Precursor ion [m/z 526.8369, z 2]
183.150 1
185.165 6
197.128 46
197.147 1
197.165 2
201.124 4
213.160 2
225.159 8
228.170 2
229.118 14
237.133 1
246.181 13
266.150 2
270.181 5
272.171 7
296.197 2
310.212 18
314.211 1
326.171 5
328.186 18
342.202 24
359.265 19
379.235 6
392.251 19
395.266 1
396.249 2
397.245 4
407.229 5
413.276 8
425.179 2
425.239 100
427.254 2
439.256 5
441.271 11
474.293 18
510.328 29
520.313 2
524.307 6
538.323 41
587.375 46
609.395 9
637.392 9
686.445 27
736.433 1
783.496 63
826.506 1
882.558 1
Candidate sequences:
- GLVPVLDLVK: good, 90%
Modifications: none
Elemental formula: C50H89N11O13
Theoretical neutral mass: 1051.6641 Da
Precursor mass error: -4.6 ppm
Bonds covered: 7 of 9
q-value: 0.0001
What each peak is: 246.18 (y2); 359.27 (y3); 474.29 (y4); 587.38 (y5); 686.45 (y6); 783.50 (y7); 392.25 (y7^2); 882.56 (y8); 270.18 (b3); 228.17 (y2-H2O); 296.20 (int(VPV)); 310.21 (int(LVP)); 328.19 (int(VLD)); 342.20 (int(LDL)); 425.24 (int(PVLD)); 441.27 (int(VLDL)); 538.32 (int(PVLDL)); 637.39 (int(PVLDLV))

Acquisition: The specimen is from Leishmania mexicana MHOM/GT/2001/U1103. Sample details: strain: MHOM/GT/2001/U1103 Cas9 T7; material: flagellar skeletons (axonemes) of promastigotes; genotype: parental (Cas9 T7); extract: detergent- and salt-insoluble flagellar skeleton fraction. Proteins were cut into peptides with trypsin. Fragmentation by HCD; spectra measured on Q Exactive.